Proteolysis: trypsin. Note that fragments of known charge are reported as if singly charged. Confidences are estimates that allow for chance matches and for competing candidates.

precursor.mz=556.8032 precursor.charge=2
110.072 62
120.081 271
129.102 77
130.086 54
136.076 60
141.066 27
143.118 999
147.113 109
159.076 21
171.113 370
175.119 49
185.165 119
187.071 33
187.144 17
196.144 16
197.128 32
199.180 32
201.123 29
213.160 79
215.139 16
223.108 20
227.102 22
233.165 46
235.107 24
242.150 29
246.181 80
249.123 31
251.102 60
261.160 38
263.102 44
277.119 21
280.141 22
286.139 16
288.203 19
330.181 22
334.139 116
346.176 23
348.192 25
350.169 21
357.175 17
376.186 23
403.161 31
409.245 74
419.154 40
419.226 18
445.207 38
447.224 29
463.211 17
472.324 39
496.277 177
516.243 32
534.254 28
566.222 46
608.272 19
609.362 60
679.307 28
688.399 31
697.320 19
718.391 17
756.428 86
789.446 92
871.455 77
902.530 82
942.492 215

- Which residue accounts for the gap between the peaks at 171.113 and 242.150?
  Here the gap is 71.037, a match for alanine (A) with its residue mass of 71.037.

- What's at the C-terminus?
  It is lysine (K).

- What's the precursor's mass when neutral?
  Neutral mass: 1111.592 Da; formula: (m/z − 1.00728) × 2.

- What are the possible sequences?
  AVADFISYVK 0.99

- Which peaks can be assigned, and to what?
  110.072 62 ?
120.081 271 imm F
129.102 77 y1-H2O
130.086 54 y1-NH3
136.076 60 imm Y
141.066 27 ?
143.118 999 a2
147.113 109 y1
159.076 21 int AD-CO
171.113 370 b2
175.119 49 ?
185.165 119 ?
187.071 33 int AD
187.144 17 ?
196.144 16 ?
197.128 32 ?
199.180 32 ?
201.123 29 int IS
213.160 79 ?
215.139 16 ?
223.108 20 int SY-CO
227.102 22 ?
233.165 46 int FI-CO
235.107 24 int DF-CO
242.150 29 b3
246.181 80 y2
249.123 31 ?
251.102 60 int SY
261.160 38 int FI
263.102 44 int DF
277.119 21 ?
280.141 22 ?
286.139 16 int VAD
288.203 19 ?
330.181 22 int FIS-H2O
334.139 116 int ADF
346.176 23 ?
348.192 25 int FIS
350.169 21 int SYV
357.175 17 b4
376.186 23 int DFI
403.161 31 ?
409.245 74 y3
419.154 40 ?
419.226 18 ?
445.207 38 ?
447.224 29 int ADFI
463.211 17 ?
472.324 39 ?
496.277 177 y4
516.243 32 ?
534.254 28 ?
566.222 46 ?
608.272 19 ?
609.362 60 y5
679.307 28 ?
688.399 31 ?
697.320 19 ?
718.391 17 ?
756.428 86 y6
789.446 92 ?
871.455 77 y7
902.530 82 ?
942.492 215 y8